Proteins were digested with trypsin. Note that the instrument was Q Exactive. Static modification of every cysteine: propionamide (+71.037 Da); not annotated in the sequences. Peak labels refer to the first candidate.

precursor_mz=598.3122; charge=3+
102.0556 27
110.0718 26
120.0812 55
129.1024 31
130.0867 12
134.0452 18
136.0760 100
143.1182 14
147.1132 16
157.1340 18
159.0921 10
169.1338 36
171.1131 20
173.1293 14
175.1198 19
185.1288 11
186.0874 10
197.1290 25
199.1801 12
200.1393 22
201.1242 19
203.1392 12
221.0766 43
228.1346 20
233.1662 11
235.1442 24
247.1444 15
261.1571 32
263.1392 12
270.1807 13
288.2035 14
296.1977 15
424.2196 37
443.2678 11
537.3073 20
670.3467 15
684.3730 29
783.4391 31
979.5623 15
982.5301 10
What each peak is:
147.1132,y(1)
261.1571,y(2)
424.2196,y(3)
537.3073,y(4)
684.3730,y(5)
783.4391,y(6)
979.5623,y(8)
263.1392,b(2)
129.1024,y(1)-H2O
130.0867,y(1)-NH3
235.1442,a(2)
169.1338,PV-CO internal
197.1290,PV internal
247.1444,VF internal
296.1977,PVV internal
443.2678,PVVF internal
102.0556,imm(E)
120.0812,imm(F)
136.0760,imm(Y)
Best match: VYGTTYEPVVFIYNK - 99%
Modifications: none; Chemical formula: C87H125N17O24; Theoretical neutral mass: 1791.9083 Da; Intensity explained: 61%; Bonds covered: 8 of 14; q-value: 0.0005; Residues the ladder does not order: V1-Y2, G3-E7, P8-V9